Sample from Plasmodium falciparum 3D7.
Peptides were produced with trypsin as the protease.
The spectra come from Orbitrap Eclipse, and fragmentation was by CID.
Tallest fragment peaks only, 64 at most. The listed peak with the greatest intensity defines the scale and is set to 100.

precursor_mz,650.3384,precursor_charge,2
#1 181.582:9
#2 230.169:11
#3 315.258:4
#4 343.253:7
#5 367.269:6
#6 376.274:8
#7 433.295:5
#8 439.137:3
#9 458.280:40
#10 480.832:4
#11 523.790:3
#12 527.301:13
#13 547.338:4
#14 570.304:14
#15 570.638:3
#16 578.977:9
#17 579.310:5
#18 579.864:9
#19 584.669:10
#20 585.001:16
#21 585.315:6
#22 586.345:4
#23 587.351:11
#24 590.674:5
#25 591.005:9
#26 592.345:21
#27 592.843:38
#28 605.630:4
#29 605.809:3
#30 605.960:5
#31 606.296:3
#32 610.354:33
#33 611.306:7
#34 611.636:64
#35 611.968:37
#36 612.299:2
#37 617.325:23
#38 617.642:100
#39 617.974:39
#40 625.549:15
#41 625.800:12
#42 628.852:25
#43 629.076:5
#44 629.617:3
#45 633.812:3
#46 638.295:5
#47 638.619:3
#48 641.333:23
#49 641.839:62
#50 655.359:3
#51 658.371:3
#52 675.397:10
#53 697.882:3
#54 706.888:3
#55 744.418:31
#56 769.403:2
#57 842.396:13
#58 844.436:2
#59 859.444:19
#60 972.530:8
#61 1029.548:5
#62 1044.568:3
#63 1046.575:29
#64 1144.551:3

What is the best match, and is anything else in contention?
(+229.16)-LDS(+79.97)QNGK(+229.16) 99%

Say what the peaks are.
376.274 [y1] | 433.295 [y2] | 547.338 [y3] | 675.397 [y4] | 842.396 [y5] | 343.253 [b1] | 458.280 [b2] | 658.371 [y4-NH3] | 744.418 [y5-H3PO4] | 859.444 [y6-H3PO4] | 527.301 [b3-H3PO4] | 655.359 [b4-H3PO4] | 769.403 [b5-H3PO4] | 315.258 [a1] | 641.333 [precursor-H2O^2] | 230.169 [whole tag]

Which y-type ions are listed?
y1, y2, y3, y4 and y5.

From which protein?
EMP1-trafficking protein (PF3D7_1478600, Q8IK49), residues 678 to 684.

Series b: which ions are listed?
b1 and b2.